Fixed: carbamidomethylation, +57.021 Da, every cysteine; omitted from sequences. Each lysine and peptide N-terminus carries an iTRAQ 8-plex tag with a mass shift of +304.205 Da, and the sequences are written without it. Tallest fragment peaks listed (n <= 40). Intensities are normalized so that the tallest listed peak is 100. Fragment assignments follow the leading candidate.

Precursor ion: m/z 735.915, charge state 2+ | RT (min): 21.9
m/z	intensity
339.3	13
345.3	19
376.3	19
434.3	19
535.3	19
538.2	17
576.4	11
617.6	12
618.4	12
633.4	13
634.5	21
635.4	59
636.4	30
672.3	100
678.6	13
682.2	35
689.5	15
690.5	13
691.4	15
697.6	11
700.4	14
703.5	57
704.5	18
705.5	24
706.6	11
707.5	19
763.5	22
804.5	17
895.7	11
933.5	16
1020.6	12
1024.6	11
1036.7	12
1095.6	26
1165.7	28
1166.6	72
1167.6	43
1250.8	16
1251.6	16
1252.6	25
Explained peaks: 376.3 [b1], 434.3 [y1-NH3], 576.4 [b3], 705.5 [b4], 706.6 [b4 13C], 804.5 [b5], 933.5 [b6], 1020.6 [b7], 1024.6 [y6], 1095.6 [y7]
Top hit: AAEEVESK
Assignment confidence: 90%
Elemental formula: C49[13C]14H107N15[15N]2O22
Explained intensity: 18%
Cleavages seen: 7 of 7

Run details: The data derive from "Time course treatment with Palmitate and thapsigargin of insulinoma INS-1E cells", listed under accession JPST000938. Origin (species): Rattus rattus. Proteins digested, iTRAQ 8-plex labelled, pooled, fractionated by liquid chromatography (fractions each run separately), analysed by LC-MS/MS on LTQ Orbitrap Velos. The sample: material: INS-1E insulinoma cells; strain: INS-1E. Cleaved with trypsin. Instrument = LTQ Orbitrap Velos; fragmentation = CID. Expect fragment mass errors of up to 0.5 m/z.